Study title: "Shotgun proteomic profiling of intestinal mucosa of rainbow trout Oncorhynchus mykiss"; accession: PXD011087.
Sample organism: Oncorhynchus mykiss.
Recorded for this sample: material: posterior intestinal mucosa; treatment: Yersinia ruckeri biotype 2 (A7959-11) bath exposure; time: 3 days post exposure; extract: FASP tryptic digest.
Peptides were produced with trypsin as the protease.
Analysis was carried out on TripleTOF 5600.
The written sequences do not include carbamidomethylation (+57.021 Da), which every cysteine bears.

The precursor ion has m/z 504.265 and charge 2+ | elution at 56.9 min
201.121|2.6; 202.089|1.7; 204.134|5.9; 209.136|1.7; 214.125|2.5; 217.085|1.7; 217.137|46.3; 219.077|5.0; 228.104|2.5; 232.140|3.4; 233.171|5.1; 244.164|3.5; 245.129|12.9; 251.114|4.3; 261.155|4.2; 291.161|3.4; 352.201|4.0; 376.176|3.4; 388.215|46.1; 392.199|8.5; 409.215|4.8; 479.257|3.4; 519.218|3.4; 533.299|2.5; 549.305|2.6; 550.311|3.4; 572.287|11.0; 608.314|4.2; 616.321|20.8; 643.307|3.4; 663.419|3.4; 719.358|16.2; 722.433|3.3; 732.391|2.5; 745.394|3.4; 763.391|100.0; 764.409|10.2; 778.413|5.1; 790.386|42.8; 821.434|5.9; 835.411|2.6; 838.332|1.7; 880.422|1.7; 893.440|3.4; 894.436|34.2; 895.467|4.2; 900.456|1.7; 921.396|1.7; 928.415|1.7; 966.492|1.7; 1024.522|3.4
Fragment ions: y2 at 204.134, a2 at 217.137, b2 at 245.129, internal-FL at 261.155, y3 at 291.161, y4 at 388.215, b3 at 392.199, y6 at 616.321, y7-H2O at 745.394, y7 at 763.391, y8 at 894.436
Proposed peptide: IMFLDPSGK (prob. 0.99)
Modifications: none
Formula: C46H74N10O13S
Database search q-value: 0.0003
Neutral mass: 1006.515 Da
Residues whose order the peaks leave open: L4-D5, G8-K9